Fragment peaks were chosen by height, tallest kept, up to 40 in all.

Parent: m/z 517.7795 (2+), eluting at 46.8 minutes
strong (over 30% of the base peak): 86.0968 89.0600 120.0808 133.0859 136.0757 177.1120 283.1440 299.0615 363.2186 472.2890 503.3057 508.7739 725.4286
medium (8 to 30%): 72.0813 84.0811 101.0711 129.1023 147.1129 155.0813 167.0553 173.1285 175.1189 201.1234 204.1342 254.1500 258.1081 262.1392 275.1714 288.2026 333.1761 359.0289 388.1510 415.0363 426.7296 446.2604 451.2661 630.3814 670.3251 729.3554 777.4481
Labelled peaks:
147.1129 → y1
262.1392 → y2
333.1761 → y3
446.2604 → y4
630.3814 → y6
777.4481 → y7
258.1081 → b2
129.1023 → y1-H2O
388.1510 → b3-NH3
101.0711 → a1
508.7739 → p-H2O(2+)
84.0811 → immonium K-NH3
86.0968 → immonium L/I
120.0808 → immonium F
First choice: QEFLAIADK
Posterior probability: 99%
Runners-up: -
Modifications: none | Elemental formula: C47H75N11O15 | Theoretical neutral mass: 1033.5444 Da | Matched intensity: 31% | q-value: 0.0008 | Protein: Sulfate adenylyltransferase (sat, P74241) | Protein's organism: Synechocystis sp. | Neutral mass: 1033.544 Da

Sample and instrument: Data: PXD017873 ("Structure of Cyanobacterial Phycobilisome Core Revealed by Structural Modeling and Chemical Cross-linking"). The specimen is from Synechocystis sp. PCC 6803 substr. GT-S. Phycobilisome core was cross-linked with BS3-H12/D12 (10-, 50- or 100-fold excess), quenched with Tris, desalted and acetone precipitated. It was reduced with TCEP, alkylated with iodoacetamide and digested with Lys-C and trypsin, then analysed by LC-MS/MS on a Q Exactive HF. Sample conditions: treatment: BS3 chemical cross-linking. Digestion enzyme: trypsin. Instrument used: Q Exactive HF.